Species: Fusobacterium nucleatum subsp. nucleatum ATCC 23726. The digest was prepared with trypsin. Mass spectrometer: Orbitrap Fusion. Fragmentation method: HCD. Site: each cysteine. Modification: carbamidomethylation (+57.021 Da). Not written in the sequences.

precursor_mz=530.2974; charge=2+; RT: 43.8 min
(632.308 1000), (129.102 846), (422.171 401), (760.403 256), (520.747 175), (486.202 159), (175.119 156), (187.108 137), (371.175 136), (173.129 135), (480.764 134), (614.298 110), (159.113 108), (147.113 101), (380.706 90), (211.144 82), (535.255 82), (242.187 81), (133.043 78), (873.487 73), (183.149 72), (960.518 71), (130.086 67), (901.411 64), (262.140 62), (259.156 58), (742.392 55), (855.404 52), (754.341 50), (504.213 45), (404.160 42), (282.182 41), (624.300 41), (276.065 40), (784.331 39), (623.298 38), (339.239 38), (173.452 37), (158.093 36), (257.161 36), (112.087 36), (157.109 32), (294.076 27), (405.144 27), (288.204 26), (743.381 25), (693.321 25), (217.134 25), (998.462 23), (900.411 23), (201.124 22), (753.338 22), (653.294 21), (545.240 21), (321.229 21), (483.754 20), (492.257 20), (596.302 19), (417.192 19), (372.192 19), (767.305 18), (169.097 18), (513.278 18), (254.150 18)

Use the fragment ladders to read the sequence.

The precursor ion (m/z 530.2974, charge 2+) has a neutral mass of 1058.580 Da.

Reading the y ions from the C-terminus, with water plus a proton (19.018) as the start:
y1 147.113: +128.095 = K
y2 262.140: +115.027 = D
y3 422.171: +160.031 = C(+57.02)
y4 535.255: +113.084 = L/I
y5 632.308: +97.053 = P
y6 760.403: +128.095 = K
y7 873.487: +113.084 = L/I
y8 960.518: +87.031 = S
Difference between MH+ and the last y ion: 99.07 = V

The peptide comes out as VSIKPICDK, calculated mass 1058.579 Da. Caveat: nothing in these steps tells L from I.

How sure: confident
Annotation: 147.113: y(1); 262.140: y(2); 422.171: y(3); 535.255: y(4); 632.308: y(5); 760.403: y(6); 380.706: y(6)^2; 873.487: y(7); 960.518: y(8); 480.764: y(8)^2; 187.108: b(2); 129.102: y(1)-H2O; 130.086: y(1)-NH3; 404.160: y(3)-H2O; 405.144: y(3)-NH3; 614.298: y(5)-H2O; 742.392: y(6)-H2O; 743.381: y(6)-NH3; 372.192: y(6)-NH3^2; 169.097: b(2)-H2O; 282.182: b(3)-H2O; 159.113: a(2); 173.129: int SI-CO; 183.149: int PI-CO; 201.124: int SI; 211.144: int PI; 242.187: int IK; 276.065: int CD; 339.239: int IKP; 371.175: int PIC; 486.202: int PICD; 133.043: imm(C(cam))
Likely co-fragmented peptide: RFTSMCVR [z=2] - 175.119: y(1); 492.257: b(4); 623.298: b(5); 753.338: y(6); 900.411: y(7)